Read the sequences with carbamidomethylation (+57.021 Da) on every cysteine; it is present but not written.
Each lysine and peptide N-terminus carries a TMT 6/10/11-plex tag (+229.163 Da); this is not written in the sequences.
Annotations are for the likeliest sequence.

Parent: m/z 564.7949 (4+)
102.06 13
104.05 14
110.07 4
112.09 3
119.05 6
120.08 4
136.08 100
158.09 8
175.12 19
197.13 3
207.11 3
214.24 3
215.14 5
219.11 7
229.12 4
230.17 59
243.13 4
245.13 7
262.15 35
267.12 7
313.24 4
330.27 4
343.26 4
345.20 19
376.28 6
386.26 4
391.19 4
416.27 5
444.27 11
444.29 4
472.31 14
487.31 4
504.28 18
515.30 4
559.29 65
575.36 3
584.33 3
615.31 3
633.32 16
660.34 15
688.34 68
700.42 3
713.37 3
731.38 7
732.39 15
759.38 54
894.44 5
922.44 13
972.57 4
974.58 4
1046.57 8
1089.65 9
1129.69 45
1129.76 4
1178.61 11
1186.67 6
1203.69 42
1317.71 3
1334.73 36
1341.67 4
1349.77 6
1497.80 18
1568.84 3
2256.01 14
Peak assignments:
imm. Y 136.08
b4 688.34
b3 559.29
intact tag 230.17
b5 759.38
y8 1203.69
y9 1334.73
y2 262.15
y1 175.12
b1 345.20
y4 504.28
y10 1497.80
y5 633.32
y6 732.39
a4 660.34
internal NK 472.31
imm. M 104.05
b6 922.44
imm. E 102.06
b2 444.27
y7 1089.65
y1-NH3 158.09
y2-NH3 245.13
a5 731.38
y8-NH3 1186.67
internal EL-CO 215.14
a2 416.27
a6 894.44
y3 391.19
internal VE 229.12
internal EL 243.13
imm. R-NH3 112.09
internal NKVE 700.42
y11 1568.84
y5-H2O 615.31
y9-NH3 1317.71
Candidate peptides:
1. DVDEAYMNKVELESR - confident
PTMs: only the fixed ones | Calculated monoisotopic mass: 2255.1509 Da | Precursor error: -0.2 ppm | Share of listed intensity explained: 80% | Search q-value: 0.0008 | Protein match: Keratin, type II cytoskeletal 8 (KRT8, P05787) | Location: 199-213

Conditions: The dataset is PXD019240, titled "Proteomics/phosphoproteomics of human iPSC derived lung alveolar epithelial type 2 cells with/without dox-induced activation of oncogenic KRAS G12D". Sample organism: Homo sapiens. Experimental condition: strain: iPSC line with NKX2-1 GFP and SFTPC tdTomato reporters; material: iPSC-derived alveolar epithelial type 2 cells; genotype: doxycycline-inducible KRAS G12D in AAVS1; extract: whole proteome; tmt mix: doxycycline vs vehicle. The peptides result from digestion with trypsin. The mass spectrometer was Q Exactive HF-X. Note that fragments of known charge are reported as if singly charged.